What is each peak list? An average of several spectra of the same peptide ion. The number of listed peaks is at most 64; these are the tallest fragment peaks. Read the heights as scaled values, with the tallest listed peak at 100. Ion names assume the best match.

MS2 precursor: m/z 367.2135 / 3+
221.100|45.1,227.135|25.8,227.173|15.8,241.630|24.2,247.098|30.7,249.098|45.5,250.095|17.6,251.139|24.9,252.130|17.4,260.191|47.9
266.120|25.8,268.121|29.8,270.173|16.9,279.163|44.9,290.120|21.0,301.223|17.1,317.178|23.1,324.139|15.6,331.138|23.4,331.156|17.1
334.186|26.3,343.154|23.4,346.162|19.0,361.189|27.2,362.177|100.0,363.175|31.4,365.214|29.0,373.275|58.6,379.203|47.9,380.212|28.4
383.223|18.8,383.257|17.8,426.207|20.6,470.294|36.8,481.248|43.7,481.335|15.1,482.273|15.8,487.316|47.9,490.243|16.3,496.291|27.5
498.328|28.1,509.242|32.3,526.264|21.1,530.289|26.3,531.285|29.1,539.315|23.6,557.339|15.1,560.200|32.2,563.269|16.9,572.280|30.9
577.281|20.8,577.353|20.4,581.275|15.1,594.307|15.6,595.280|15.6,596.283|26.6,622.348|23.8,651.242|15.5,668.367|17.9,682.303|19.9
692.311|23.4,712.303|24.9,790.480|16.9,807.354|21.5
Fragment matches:
260.191	y2
373.275	y3
487.316	y4
266.120	b2
379.203	b3
526.264	b4
470.294	y4-NH3
279.163	y5-NH3^2+
249.098	b2-NH3
361.189	b3-H2O
362.177	b3-NH3
509.242	b4-NH3
595.280	b5-H2O
363.175	b3-NH3 13C
Possible peptides:
#1 QHLFSNLIK	high
Formula: C51H82N14O13
Theoretical neutral mass: 1098.6186 Da
Intensity explained: 34%
Bonds covered: 6 of 8
Order taken from the database: Q1-H2, I8-K9

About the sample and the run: Organism of origin: Zea mays. Fragmentation by CID.